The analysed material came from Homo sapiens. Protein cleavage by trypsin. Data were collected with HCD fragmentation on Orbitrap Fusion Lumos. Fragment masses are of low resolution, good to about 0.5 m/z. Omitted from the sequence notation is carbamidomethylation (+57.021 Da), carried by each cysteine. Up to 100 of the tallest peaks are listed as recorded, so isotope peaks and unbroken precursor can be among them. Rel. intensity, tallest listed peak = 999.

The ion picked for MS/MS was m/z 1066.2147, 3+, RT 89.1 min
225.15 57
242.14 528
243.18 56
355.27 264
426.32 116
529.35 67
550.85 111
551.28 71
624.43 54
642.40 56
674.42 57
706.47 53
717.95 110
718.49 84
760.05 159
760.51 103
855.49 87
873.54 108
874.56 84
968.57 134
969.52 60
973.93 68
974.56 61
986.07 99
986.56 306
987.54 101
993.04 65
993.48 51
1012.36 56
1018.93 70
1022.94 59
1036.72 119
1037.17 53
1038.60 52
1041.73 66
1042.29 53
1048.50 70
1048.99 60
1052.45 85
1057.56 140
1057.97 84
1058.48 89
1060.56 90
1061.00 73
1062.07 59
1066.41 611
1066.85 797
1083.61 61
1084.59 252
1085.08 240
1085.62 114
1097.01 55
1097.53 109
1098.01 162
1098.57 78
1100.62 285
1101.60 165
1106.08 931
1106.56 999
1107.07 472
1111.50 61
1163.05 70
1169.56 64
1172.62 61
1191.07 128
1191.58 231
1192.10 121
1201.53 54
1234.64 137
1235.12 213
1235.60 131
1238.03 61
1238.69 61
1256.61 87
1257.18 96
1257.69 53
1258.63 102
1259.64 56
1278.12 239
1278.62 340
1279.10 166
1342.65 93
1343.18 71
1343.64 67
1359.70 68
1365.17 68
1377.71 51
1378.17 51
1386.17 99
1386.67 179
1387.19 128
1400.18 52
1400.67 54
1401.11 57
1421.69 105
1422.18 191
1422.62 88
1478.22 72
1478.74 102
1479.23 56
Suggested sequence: IQIASESSGIPERPCVLTGTPESIEQAK(carb)R
Match confidence: 0.75
Peak annotations:
ion	m/z
y19^2	1106.56
b2	242.14
y23^2	1278.62
b10	986.56
y9	1100.62
b3	355.27
y21^2	1191.58
y22^2	1235.12
y26^2	1422.18
y25^2	1386.67
y9 iso1	1101.60
y18^2	1057.56
b10-18	968.57
b4	426.32
y9^2	550.85
b9	873.54
y11	1258.63
y27^2	1478.74
b10 iso1	987.54
y27^3	986.07
y24^2 or y12-17	1342.65
prec-18^3	1060.56
b9-18	855.49
y12	1359.70
y17^2	993.04
b2-17	225.15
y5	674.42
y11 iso1	1259.64
b6	642.40
b6-18	624.43
y10	1201.53